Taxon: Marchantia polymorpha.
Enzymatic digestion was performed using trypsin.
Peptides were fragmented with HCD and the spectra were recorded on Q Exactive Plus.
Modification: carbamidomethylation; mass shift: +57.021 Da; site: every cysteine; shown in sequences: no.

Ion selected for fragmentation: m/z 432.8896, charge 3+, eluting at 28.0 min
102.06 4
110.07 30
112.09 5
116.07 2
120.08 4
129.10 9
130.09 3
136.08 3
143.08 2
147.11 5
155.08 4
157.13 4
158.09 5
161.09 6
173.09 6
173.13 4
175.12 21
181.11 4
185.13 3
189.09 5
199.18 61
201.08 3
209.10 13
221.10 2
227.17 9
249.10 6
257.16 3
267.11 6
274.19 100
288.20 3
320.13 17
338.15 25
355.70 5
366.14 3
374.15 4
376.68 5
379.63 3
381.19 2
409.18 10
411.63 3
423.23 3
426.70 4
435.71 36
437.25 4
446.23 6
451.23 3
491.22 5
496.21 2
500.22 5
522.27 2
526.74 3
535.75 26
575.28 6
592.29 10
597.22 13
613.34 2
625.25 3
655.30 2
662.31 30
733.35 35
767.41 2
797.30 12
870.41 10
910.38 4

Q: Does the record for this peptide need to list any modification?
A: No.

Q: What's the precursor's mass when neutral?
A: Result 1295.647 Da; calc: (m/z − 1.00728) × 3.

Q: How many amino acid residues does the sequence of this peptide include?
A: Residues: 12.

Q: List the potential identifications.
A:
#1 LIAEHASEGDVR (99%)

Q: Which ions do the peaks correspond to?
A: 102.06 (imm(E)), 110.07 (imm(H)), 112.09 (imm(R-NH3)), 157.13 (int. IA-CO), 158.09 (y1-NH3), 175.12 (y1), 181.11 (int. HA-CO), 185.13 (int. IA), 199.18 (a2), 209.10 (int. HA), 227.17 (b2), 249.10 (int. EH-H2O), 257.16 (y2-NH3), 267.11 (int. EH), 274.19 (y2), 320.13 (int. AEH-H2O), 338.15 (int. AEH), 409.18 (int. AEHA), 426.70 (y8-H2O++), 435.71 (y8++), 446.23 (y4), 451.23 (int. IAEH), 491.22 (y9-H2O++), 500.22 (y9++), 526.74 (y10-H2O++), 535.75 (y10++), 575.28 (y5), 592.29 (y11++), 662.31 (y6), 733.35 (y7), 870.41 (y8)

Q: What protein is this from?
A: J domain-containing protein (AXG93_2931s1550, A0A176VXB1), residues 86 to 97.

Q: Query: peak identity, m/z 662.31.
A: The ion y6 accounts for m/z 662.31: the last 6 residues (SEGDVR), charge 1+.